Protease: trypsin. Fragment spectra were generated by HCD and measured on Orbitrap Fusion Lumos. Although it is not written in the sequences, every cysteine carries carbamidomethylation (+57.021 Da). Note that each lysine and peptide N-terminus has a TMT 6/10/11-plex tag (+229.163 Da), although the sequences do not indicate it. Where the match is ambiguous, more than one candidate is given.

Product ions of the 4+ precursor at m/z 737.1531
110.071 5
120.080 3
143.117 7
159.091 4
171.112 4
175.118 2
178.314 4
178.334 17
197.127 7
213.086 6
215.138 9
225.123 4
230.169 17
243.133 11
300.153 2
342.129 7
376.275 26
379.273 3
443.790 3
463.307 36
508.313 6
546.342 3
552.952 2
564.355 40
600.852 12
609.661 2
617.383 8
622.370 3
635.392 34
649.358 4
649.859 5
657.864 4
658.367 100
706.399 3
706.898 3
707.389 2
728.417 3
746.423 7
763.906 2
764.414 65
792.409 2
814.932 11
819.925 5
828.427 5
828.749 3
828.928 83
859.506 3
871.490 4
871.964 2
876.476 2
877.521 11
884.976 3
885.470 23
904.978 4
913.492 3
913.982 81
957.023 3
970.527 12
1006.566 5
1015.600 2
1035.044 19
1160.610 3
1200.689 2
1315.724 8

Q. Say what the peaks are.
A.
143.117  int. IG-CO
171.112  int. IG
213.086  int. DP
215.138  int. EI-CO
225.123  int. EI-H2O
230.169  intact tag
243.133  int. EI
300.153  int. EIG
342.129  int. PDE
376.275  y1
379.273  b3^2
443.790  b4^2
463.307  y2
508.313  b5^2
546.342  y3-H2O
564.355  y3
600.852  b7^2
617.383  y4-H2O
635.392  y4
649.358  b8-H2O^2
649.859  b8-NH3^2
658.367  b8^2
706.898  b9^2
746.423  y5-H2O
764.414  b10^2
819.925  b11-H2O^2
828.928  b11^2
859.506  y6-H2O
877.521  y6
885.470  b12^2
904.978  b13-H2O^2
913.982  b13^2
970.527  b14^2
1006.566  y7
1035.044  b15^2
1200.689  b7
1315.724  b8

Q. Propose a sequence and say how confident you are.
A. AVKEEGQDPDEIGIELEATSK
Est. probability: 0.99

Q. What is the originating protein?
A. Scaffold attachment factor B2 (SAFB2, Q14151), residues 63 to 83.

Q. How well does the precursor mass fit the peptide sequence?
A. That is an error of -0.6 ppm, since the calculated m/z is 737.1535.

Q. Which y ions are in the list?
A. y1, y2, y3, y4, y6 and y7.

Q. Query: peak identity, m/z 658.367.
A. m/z 658.367 is identified as b8^2, representing the first 8 residues (AVKEEGQD), charge 2+.